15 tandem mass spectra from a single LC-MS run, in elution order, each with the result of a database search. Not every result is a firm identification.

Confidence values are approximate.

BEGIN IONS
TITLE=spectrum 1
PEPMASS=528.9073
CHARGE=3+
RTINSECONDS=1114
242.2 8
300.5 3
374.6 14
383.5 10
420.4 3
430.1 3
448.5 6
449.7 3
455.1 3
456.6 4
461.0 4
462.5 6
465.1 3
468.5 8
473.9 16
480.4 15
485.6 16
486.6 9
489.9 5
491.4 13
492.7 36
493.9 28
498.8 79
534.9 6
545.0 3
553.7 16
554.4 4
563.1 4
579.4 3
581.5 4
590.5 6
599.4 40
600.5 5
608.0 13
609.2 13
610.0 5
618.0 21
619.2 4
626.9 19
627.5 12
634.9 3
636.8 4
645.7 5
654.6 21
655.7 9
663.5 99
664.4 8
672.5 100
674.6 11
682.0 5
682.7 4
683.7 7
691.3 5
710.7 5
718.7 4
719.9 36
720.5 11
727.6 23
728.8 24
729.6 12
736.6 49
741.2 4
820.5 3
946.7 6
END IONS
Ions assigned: none
Best hit: not identified

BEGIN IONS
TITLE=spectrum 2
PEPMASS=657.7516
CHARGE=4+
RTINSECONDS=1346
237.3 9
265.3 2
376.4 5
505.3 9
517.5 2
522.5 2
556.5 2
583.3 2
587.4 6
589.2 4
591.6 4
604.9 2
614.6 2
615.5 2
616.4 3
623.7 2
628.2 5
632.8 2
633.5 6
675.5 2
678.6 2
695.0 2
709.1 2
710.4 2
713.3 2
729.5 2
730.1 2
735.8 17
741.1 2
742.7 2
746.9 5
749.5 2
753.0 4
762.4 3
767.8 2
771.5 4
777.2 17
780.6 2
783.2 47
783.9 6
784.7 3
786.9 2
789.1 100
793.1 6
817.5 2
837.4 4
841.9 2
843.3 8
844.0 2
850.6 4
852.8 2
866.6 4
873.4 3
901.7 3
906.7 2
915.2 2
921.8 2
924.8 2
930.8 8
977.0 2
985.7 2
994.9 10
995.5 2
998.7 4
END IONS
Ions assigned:
789.1  y19^3+
735.8  y18^3+
994.9  y16^2+
505.3  y4
237.3  a2
633.5  y5
376.4  y3
998.7  b16^2+
780.6  y6
265.3  b2
615.5  y5-H2O
995.5  b8
Best hit: TYC[+57.0215]SEPEKVDKDNEDFQESNR with a calcium ion in place of two protons (+37.947 Da) (unlocalised)
Reliability: 90%
Not ruled out: none

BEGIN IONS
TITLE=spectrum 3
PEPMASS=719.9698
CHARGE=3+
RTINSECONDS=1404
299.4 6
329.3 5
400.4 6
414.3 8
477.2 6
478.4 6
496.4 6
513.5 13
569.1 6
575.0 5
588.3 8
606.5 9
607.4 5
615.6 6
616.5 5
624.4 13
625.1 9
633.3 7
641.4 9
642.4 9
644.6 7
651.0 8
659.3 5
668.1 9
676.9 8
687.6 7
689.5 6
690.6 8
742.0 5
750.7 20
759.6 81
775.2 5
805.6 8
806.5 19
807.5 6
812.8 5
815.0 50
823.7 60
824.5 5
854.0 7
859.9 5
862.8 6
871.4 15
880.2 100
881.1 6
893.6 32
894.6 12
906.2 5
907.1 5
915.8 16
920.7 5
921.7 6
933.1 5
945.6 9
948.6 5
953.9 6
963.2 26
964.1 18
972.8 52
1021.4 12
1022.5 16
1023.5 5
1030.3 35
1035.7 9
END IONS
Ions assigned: none
Best hit: unidentified

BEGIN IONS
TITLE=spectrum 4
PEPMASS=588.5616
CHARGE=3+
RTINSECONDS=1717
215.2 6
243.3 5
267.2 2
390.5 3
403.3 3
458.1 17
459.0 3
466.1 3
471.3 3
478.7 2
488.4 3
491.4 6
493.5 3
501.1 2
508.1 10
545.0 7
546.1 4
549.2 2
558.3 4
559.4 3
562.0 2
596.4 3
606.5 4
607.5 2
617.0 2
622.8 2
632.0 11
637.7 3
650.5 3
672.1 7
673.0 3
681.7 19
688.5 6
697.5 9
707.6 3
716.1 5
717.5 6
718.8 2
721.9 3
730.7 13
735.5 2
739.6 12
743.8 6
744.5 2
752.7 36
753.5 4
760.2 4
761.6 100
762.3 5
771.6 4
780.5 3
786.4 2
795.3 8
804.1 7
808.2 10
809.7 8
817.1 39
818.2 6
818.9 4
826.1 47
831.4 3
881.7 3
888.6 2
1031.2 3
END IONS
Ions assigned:
761.6  y13^2+
826.1  y14^2+
752.7  y13-H2O^2+ or y13-NH3^2+
681.7  y12^2+
632.0  y11^2+
215.2  a2
491.4  y4
243.3  b2
403.3  b3
Best hit: IEC[+57.0215]VSAETTEDC[+57.0215]IAK with a calcium ion in place of two protons (+37.947 Da) (unlocalised)
Reliability: 90%
Not ruled out: none

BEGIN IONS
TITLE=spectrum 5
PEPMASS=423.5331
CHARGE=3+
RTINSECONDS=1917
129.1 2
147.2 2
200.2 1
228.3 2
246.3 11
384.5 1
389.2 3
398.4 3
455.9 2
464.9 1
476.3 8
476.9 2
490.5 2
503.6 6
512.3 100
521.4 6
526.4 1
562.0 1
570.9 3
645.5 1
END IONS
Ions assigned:
512.3  y4
246.3  y2
503.6  b9-H2O^2+
521.4  y9^2+
Best hit: NILTSNNIDVK, carrying a calcium ion in place of two protons (+37.947 Da) at an undetermined site
Reliability: 90%
Not ruled out: none

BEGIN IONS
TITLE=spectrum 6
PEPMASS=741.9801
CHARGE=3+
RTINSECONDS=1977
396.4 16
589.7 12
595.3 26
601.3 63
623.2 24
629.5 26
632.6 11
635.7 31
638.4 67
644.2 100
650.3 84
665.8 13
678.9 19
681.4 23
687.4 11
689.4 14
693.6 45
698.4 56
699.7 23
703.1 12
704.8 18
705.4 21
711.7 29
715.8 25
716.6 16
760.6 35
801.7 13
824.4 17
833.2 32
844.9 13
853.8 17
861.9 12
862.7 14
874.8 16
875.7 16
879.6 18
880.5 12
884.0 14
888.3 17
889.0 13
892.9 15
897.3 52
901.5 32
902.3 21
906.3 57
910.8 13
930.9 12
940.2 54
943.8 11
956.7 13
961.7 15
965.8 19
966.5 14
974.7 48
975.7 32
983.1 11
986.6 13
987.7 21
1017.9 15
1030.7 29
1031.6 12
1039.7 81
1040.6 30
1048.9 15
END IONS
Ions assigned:
650.3  y17^3+
1039.7  b18^2+
638.4  y11^2+
906.3  y16^2+
940.2  b16^2+
974.7  y17^2+
693.6  b18^3+
760.6  b13^2+
705.4  y6
862.7  y15^2+
Best hit: LYHSEAFTVNFGDTEEAKK and a calcium ion in place of two protons (+37.947 Da), position not fixed by the fragments
Reliability: 90%
Not ruled out: none

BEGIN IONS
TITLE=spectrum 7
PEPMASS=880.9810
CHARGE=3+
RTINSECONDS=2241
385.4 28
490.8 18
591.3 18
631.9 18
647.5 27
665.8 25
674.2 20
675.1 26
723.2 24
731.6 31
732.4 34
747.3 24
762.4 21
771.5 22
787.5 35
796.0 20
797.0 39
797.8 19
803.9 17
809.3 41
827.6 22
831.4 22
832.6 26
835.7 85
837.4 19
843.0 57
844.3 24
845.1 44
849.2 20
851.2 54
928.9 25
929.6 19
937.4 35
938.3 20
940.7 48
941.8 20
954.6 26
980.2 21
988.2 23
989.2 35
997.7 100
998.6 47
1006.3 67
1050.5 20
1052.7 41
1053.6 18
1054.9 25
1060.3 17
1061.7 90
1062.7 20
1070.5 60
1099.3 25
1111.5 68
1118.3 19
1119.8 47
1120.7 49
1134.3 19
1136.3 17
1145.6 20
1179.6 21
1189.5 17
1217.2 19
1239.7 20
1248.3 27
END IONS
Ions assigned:
997.7  b15^2+
1006.3  y15^2+
1070.5  y16^2+
843.0  y19^3+
940.7  b14^2+
1119.8  y17^2+
809.3  y18^3+
937.4  y14^2+
731.6  y11^2+ or b11^2+
1248.3  b19^2+
954.6  b7
844.3  y13^2+
747.3  y17^3+
1179.6  y9
762.4  y6
674.2  b10^2+
1050.5  y8
796.0  y12^2+
Best hit: DTWVEHWPEEDEC[+57.0215]QDEENQK + a potassium ion in place of a proton (+37.956 Da) (site open)
Reliability: 90%
Not ruled out: none

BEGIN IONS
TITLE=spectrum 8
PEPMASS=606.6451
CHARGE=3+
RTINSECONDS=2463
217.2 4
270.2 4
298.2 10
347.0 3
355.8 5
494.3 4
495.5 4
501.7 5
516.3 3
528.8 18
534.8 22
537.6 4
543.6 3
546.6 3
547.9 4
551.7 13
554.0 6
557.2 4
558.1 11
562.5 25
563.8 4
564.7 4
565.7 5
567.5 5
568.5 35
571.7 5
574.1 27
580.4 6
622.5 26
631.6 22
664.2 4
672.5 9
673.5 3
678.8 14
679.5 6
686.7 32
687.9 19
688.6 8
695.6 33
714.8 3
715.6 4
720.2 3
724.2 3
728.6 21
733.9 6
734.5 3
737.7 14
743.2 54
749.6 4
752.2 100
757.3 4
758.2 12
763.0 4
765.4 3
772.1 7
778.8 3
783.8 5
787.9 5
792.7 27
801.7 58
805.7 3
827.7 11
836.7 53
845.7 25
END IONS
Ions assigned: none
Best hit: unidentified

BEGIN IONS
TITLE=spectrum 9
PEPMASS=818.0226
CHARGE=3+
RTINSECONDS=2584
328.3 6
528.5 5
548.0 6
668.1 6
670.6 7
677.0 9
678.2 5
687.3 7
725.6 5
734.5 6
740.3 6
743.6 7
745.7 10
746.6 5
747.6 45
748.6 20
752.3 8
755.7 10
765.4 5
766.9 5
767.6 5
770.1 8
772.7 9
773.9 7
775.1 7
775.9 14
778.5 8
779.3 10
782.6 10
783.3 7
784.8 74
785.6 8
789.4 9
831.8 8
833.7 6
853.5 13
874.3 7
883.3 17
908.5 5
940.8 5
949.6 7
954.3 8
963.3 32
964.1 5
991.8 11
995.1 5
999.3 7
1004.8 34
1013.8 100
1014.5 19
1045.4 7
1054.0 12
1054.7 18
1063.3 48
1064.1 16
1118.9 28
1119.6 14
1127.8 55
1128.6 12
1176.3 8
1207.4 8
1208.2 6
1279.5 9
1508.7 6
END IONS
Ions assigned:
1013.8  y17^2+
1127.8  y19^2+
1063.3  y18^2+
747.6  y6
1004.8  y17-H2O^2+
963.3  y16^2+
1118.9  y19-H2O^2+
748.6  y6 isotope
883.3  y15^2+
853.5  b15^2+
991.8  y8
1176.3  y20^2+
954.3  y16-H2O^2+
752.3  y19^3+
775.1  y13-H2O^2+
833.7  y14^2+
328.3  b3
734.5  y12^2+
528.5  b5
725.6  y12-H2O^2+
Best hit: TPEVTC[+57.0215]VVVDVSHEDPEVQFK + a potassium ion in place of a proton (+37.956 Da) (site open)
Reliability: 90%
Not ruled out: none

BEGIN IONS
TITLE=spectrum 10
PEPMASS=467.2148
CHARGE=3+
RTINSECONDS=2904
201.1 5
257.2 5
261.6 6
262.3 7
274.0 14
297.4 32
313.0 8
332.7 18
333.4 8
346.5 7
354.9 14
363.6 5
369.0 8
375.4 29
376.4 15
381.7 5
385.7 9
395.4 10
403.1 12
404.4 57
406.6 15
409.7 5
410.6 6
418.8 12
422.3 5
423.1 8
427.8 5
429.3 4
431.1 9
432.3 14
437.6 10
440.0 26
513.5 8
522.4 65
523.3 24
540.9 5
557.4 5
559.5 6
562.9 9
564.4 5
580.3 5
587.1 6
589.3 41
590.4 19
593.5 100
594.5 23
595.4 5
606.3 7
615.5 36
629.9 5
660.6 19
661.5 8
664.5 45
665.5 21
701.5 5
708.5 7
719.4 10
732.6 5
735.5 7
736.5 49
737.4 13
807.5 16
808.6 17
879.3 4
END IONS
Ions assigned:
593.5  y5
522.4  y4
404.4  b7^2+
736.5  b6
664.5  y6
589.3  b5
615.5  y10^2+
297.4  y5^2+
375.4  y3
440.0  b8^2+
523.3  y4 isotope
594.5  y5 isotope
665.5  y6 isotope
590.4  b5 isotope
332.7  y6^2+
807.5  b7
406.6  y7^2+
737.4  b6 isotope
395.4  b7-H2O^2+
562.9  b10^2+
513.5  b9^2+
Best hit: AVM[+57.0215]DDFAAFVEK
Reliability: 20%
Not ruled out: [+57.0215]-AVMDDFAAFVEK 20%; AVMDD[+57.0215]FAAFVEK 15%; AVMD[+57.0215]DFAAFVEK 15%; something else 30%

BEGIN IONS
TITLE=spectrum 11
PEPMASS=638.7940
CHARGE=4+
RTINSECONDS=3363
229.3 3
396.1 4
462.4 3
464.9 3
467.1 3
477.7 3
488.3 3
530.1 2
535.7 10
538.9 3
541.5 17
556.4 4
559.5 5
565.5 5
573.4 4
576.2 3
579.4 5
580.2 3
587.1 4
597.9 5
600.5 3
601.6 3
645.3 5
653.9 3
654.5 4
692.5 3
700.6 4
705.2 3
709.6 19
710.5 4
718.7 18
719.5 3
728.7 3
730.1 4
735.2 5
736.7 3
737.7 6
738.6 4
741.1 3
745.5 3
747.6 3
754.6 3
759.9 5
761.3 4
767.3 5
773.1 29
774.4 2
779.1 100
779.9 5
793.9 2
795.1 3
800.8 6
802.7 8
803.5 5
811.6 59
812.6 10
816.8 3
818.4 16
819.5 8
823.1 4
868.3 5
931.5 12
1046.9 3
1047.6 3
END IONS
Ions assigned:
779.1  y20^3+
811.6  y13^2+
773.1  y20-H2O^3+ or y20-NH3^3+
709.6  y12-H2O^2+
718.7  y12^2+
541.5  y13^3+
818.4  b8
931.5  b9
535.7  y13-H2O^3+ or y13-NH3^3+
819.5  b8 isotope
767.3  y6
653.9  y11^2+
488.3  y4
705.2  b7
793.9  b14^2+
Best hit: SMGGKEDLIWELLNQAQEHFGK with a sodium ion in place of a proton (+21.982 Da) (unlocalised)
Reliability: 90%
Not ruled out: none

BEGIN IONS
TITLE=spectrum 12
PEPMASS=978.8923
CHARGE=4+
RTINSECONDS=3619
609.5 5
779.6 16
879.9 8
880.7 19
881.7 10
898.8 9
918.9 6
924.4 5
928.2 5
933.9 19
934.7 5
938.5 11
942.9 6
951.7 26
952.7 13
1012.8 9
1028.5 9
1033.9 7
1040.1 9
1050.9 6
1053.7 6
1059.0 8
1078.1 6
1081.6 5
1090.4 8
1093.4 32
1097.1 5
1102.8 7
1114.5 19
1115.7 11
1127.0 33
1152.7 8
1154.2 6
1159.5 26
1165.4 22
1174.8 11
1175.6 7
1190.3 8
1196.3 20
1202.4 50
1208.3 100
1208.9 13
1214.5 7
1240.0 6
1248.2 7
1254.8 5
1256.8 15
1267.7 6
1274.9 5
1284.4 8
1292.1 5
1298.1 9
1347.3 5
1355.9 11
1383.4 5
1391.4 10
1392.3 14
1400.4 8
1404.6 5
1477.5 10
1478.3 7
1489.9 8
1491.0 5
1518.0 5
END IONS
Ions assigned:
1208.3  y32^3+
951.7  y9
880.7  y8
1114.5  b9-H2O or y10
779.6  y7
1256.8  b22^2+
952.7  y9 isotope
1174.8  y20^2+
1355.9  y24^2+
881.7  y8 isotope
1477.5  y27^2+
1391.4  y25^2+ or b24-H2O^2+
1298.1  b23-H2O^2+
1400.4  b24^2+
609.5  y5
Best hit: YQEDTC[+57.0215]YGDAGSAFAVHDLEEDTWYATGILSFDK and a potassium ion in place of a proton (+37.956 Da), position not fixed by the fragments
Reliability: 40%
Not ruled out: something else 60%

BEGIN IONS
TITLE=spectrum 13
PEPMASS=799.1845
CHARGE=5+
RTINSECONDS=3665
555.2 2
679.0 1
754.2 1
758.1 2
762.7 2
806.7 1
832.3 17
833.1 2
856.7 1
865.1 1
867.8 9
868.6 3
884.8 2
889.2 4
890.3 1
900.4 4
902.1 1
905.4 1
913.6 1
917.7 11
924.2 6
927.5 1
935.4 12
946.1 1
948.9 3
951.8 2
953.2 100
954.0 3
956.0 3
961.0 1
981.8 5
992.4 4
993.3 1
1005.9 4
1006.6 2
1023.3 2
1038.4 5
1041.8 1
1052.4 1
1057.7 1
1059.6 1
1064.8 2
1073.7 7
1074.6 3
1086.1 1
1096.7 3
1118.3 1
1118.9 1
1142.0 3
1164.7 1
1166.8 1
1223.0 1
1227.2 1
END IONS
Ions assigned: none
Best hit: no confident match

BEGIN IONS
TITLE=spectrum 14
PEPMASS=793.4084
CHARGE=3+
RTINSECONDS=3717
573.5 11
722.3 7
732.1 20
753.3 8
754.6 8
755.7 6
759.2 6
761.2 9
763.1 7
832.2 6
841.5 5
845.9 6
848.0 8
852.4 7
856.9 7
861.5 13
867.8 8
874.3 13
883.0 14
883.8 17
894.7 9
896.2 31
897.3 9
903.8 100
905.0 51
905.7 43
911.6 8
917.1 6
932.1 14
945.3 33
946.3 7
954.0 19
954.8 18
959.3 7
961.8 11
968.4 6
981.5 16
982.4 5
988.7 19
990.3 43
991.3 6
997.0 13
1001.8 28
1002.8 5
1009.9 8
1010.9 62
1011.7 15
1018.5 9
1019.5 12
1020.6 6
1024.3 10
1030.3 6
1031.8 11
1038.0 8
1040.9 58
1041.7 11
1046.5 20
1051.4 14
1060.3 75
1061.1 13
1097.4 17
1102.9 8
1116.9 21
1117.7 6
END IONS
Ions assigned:
903.8  b18^2+
1060.3  b21^2+
1010.9  b20^2+
1040.9  y20^2+
990.3  y19^2+
1116.9  b22^2+
954.0  b19^2+
1097.4  y21^2+
573.5  y5
961.8  y18^2+
Best hit: NALTGLPPGLFQASATLDTLVLK with a calcium ion in place of two protons (+37.947 Da); the site is not settled
Reliability: 40%
Not ruled out: something else 60%

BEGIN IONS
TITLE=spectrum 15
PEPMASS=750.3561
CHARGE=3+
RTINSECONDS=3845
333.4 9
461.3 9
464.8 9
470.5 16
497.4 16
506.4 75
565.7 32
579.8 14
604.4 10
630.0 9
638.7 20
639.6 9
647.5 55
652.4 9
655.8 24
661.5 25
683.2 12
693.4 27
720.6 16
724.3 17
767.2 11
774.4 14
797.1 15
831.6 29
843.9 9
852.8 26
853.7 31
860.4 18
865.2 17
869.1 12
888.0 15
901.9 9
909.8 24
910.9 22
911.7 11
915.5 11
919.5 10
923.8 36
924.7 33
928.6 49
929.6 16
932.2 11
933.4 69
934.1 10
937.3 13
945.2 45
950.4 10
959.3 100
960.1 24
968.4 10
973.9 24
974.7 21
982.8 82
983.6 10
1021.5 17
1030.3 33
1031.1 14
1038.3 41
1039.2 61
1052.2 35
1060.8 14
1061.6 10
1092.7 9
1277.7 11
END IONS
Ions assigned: none
Best hit: unknown

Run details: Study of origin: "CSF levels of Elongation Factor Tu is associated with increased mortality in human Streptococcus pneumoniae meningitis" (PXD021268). Sample origin: Homo sapiens. Recorded for this sample: material: cerebrospinal fluid; clinical group: pneumococcal meningitis; time: hospital admission, before antibiotics. Protease used: trypsin. MS2 spectra: CID, acquired on LTQ Orbitrap. Low-resolution MS/MS; allow 0.5 m/z on fragment masses.